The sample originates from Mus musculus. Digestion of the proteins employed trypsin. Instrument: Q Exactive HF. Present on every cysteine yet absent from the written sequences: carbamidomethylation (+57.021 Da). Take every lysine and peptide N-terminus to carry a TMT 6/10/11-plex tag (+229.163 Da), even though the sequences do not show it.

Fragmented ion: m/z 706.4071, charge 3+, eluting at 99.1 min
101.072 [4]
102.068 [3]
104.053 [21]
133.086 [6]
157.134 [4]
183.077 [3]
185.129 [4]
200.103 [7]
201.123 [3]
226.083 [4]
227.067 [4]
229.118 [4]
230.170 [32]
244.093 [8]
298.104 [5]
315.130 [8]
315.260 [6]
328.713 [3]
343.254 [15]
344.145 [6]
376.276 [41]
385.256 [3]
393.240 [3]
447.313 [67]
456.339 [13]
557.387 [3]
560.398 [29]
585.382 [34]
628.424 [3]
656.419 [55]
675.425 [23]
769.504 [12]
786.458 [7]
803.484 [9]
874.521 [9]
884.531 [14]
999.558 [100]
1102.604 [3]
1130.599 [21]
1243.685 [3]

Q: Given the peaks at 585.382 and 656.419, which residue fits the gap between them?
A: Subtraction gives 71.037, which matches the residue mass of alanine (A) (71.037).

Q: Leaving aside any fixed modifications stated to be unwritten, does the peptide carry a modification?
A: No modification to report.

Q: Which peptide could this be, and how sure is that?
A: LLEALDDMLAQDIAK (0.99)

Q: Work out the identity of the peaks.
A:
  376.276 y1 +K
  447.313 y2 +A
  560.398 y3 +I
  675.425 y4 +D
  803.484 y5 +Q
  874.521 y6 +A
  343.254 b1 +L
  456.339 b2 +L
  585.382 b3 +E
  656.419 b4 +A
  769.504 b5 +L
  884.531 b6 +D
  999.558 b7 +D
  1130.599 b8 +M
  1243.685 b9 +L
  786.458 y5-17
  393.240 y5-18^2+
  315.260 a1
  557.387 a3
  628.424 a4
  1102.604 a8
  157.134 int AL-28
  185.129 int AL
  200.103 int AQ
  201.123 int LD-28
  229.118 int LD
  244.093 int QD
  315.130 int AQD
  344.145 int LDD
  101.072 immonium Q
  104.053 immonium M
  230.170 tag ion

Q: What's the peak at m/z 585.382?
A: The peak at m/z 585.382 belongs to b3, i.e. the first 3 residues (LLE), charge 1+.